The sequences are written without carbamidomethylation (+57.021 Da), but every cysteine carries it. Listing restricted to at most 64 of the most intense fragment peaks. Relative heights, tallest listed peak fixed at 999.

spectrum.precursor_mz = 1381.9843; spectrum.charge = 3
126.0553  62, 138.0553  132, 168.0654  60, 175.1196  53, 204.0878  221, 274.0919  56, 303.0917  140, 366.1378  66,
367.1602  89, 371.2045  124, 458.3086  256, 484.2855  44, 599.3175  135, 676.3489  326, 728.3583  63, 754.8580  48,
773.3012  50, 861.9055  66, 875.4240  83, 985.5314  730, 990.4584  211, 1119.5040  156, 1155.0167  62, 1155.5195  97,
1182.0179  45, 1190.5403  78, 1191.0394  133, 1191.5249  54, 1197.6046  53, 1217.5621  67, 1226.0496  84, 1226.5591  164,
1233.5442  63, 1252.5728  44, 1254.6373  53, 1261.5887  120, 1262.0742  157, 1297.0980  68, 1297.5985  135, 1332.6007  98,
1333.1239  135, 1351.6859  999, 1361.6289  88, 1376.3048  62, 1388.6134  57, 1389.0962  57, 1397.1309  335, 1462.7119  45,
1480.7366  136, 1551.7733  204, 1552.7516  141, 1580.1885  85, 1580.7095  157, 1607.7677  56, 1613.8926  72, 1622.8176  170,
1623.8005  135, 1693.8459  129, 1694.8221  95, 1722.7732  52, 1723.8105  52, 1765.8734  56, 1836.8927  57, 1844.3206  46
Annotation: 175.1196 y1, 367.1602 PGPD internal, 371.2045 b3, 458.3086 y4, 484.2855 b4, 599.3175 b5, 676.3489 y13^2, 728.3583 b6, 754.8580 b12^2, 861.9055 b14^2, 875.4240 b7, 985.5314 y9, 990.4584 b8, 1119.5040 b9, 1155.0167 b19^2, 1155.5195 b19^2 iso1, 1182.0179 b20-17^2, 1190.5403 b20^2, 1191.0394 b20^2 iso1, 1197.6046 y11, 1226.0496 b21^2, 1226.5591 b21^2 iso1, 1233.5442 b10, 1252.5728 b22-18^2, 1254.6373 y12, 1261.5887 b22^2, 1297.0980 b23^2, 1297.5985 b23^2 iso1, 1332.6007 b24^2, 1351.6859 y13, 1361.6289 b11, 1376.3048 prec-17^3, 1388.6134 b25-17^2, 1397.1309 b25^2, 1462.7119 y14-18, 1480.7366 y14, 1551.7733 y15, 1580.1885 b29^2, 1607.7677 b13, 1622.8176 y16, 1693.8459 y17, 1722.7732 b14
First choice: RVDIDEFDENKFVDEQEEAAAAAAEPGPDPSEVDGLLR
Reliability: 99%
Modifications: none | Chemical formula: C177H271N47O68 | Monoisotopic mass: 4142.9193 Da | Share of listed intensity explained: 75% | Backbone bonds with an ion: 24 of 37 | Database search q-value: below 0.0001 | From protein: Actin-related protein 2/3 complex subunit 5-like protein (ARPC5L, Q9BPX5) | Location: 12-49 | Organism: Homo sapiens

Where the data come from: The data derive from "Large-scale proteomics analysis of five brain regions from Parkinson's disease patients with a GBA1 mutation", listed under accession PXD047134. This one is from Homo sapiens. Conditions of this sample: material: brain tissue; clinical group: idiopathic Parkinson's disease. Cleaved with trypsin. Acquired on Q Exactive HF with HCD.